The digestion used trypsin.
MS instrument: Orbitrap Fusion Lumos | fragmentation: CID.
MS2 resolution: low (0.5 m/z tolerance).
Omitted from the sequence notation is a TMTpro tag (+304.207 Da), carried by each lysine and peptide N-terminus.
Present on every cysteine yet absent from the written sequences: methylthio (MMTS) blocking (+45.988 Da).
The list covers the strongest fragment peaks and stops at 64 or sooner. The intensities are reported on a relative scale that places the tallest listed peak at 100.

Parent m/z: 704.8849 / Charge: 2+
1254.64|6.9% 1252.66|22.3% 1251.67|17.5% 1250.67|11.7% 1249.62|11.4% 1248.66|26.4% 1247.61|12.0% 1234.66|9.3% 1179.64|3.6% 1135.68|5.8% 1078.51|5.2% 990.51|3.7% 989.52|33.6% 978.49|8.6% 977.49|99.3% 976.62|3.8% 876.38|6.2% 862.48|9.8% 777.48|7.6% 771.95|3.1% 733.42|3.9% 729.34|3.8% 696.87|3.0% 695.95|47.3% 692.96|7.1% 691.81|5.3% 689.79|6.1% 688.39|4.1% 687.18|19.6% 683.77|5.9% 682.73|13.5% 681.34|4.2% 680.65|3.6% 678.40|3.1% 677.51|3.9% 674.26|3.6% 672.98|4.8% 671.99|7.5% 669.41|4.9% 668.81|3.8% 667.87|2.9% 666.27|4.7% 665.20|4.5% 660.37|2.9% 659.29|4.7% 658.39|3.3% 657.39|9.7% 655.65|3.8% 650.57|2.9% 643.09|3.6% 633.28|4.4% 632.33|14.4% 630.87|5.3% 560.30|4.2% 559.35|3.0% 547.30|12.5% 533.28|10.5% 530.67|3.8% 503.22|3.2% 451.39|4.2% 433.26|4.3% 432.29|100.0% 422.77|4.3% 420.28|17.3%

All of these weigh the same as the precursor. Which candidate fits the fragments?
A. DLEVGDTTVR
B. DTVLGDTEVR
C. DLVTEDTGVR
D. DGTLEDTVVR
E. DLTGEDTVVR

C: DLVTEDTGVR. Matched b and y ions: 6 for A, 5 for B, 14 for C, 5 for D and 7 for E.

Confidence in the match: secure, 99%
Identified fragments:
| m/z | ion |
|---|---|
| 420.28 | b1 |
| 432.29 | y4 |
| 433.26 | y4 M+1 |
| 533.28 | b2 |
| 547.30 | y5 |
| 632.33 | b3 |
| 633.28 | b3 M+1 |
| 659.29 | y6-NH3 |
| 695.95 | precursor-H2O++ |
| 733.42 | b4 |
| 777.48 | y7 |
| 862.48 | b5 |
| 876.38 | y8 |
| 977.49 | b6 |
| 978.49 | b6 M+1 |
| 989.52 | y9 |
| 990.51 | y9 M+1 |
| 1078.51 | b7 |
| 1135.68 | b8 |
| 1234.66 | b9 |